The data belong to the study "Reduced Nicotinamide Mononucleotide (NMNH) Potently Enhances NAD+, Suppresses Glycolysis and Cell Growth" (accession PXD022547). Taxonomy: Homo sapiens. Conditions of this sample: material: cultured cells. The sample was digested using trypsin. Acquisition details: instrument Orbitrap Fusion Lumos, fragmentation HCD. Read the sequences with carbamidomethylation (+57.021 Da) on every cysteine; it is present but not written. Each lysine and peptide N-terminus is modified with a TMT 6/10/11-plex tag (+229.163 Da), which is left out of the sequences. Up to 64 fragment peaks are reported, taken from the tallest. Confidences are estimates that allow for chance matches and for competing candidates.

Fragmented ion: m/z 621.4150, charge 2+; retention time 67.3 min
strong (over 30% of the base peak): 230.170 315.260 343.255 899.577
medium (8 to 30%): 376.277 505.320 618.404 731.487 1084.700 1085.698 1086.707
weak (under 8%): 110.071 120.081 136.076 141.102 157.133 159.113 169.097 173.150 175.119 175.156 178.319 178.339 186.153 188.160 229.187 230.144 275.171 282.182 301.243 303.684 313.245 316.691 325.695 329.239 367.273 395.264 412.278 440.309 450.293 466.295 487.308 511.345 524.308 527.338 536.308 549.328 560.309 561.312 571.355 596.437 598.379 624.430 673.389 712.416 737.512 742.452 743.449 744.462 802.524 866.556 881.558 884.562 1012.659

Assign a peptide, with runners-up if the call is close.
LPALLEK [99%]

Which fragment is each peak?
141.102 internal PA-CO | 169.097 internal PA | 230.170 cleaved tag | 282.182 internal PAL | 315.260 a1 | 343.255 b1 | 376.277 y1 | 395.264 internal PALL | 440.309 b2 | 450.293 y6^2+ | 487.308 y2-H2O | 505.320 y2 | 511.345 b3 | 524.308 internal PALLE | 596.437 a4 | 618.404 y3 | 624.430 b4 | 731.487 y4 | 737.512 b5 | 802.524 y5 | 866.556 b6 | 899.577 y6